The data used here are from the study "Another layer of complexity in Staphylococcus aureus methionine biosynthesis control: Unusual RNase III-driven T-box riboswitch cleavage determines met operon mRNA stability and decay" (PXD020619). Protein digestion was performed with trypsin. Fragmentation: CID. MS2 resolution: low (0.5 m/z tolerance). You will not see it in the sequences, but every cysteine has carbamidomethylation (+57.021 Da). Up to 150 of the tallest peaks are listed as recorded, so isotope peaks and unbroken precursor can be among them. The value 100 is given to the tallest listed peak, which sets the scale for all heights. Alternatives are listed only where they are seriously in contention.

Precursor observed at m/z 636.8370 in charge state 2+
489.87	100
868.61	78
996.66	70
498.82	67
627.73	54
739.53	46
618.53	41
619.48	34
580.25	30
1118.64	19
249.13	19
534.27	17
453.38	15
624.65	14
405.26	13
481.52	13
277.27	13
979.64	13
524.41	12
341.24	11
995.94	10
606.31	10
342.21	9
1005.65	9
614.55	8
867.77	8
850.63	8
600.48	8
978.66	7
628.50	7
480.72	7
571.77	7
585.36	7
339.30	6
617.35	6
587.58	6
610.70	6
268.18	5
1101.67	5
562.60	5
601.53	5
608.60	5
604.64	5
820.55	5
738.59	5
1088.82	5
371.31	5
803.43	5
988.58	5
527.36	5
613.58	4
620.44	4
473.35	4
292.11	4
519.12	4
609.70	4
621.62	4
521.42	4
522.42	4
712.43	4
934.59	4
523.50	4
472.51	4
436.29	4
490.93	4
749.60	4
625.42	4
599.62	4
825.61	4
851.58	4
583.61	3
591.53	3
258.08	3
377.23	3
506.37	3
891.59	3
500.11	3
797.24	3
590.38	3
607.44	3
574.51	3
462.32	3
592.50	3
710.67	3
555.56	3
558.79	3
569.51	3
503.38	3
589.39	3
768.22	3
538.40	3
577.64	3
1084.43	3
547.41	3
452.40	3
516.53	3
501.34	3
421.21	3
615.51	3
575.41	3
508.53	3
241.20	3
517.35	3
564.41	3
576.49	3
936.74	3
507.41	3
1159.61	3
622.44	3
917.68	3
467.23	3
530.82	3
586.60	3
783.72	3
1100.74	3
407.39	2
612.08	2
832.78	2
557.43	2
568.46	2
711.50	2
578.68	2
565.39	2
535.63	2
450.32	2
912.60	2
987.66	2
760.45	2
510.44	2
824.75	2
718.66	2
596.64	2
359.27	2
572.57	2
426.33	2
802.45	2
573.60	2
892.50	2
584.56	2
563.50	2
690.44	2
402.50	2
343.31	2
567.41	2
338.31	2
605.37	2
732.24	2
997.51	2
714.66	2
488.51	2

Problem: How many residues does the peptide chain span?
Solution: The peptide has 11 residues.

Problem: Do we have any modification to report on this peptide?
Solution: Yes. What should be reported: a heavy SILAC label on K11.

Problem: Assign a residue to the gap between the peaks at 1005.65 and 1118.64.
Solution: The gap comes to 112.99. The residue that fits is leucine or isoleucine (L/I), residue mass 113.08.

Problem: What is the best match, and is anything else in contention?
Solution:
#1 LYQETNANAIK(+8) [99%]

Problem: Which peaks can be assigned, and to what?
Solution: 339.30 [y3] | 453.38 [y4] | 524.41 [y5] | 739.53 [y7] | 868.61 [y8] | 996.66 [y9] | 498.82 [y9^2] | 580.25 [y10^2] | 277.27 [b2] | 405.26 [b3] | 534.27 [b4] | 820.55 [b7] | 934.59 [b8] | 1005.65 [b9] | 1118.64 [b10] | 850.63 [y8-18] | 979.64 [y9-17] | 489.87 [y9-18^2] | 617.35 [b5-18] | 802.45 [b7-18] | 803.43 [b7-17] | 988.58 [b9-17] | 249.13 [a2] | 627.73 [p-18^2] | 997.51 [y9 isotope]

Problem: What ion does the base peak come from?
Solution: The signal at m/z 489.87 is annotated y9-18^2: the last 9 residues (QETNANAIK), charge 2+ after loss of water.

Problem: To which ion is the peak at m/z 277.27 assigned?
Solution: m/z 277.27 is b2: the first 2 residues (LY), charge 1+.

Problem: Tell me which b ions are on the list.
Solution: b2, b3, b4, b7, b8, b9 and b10.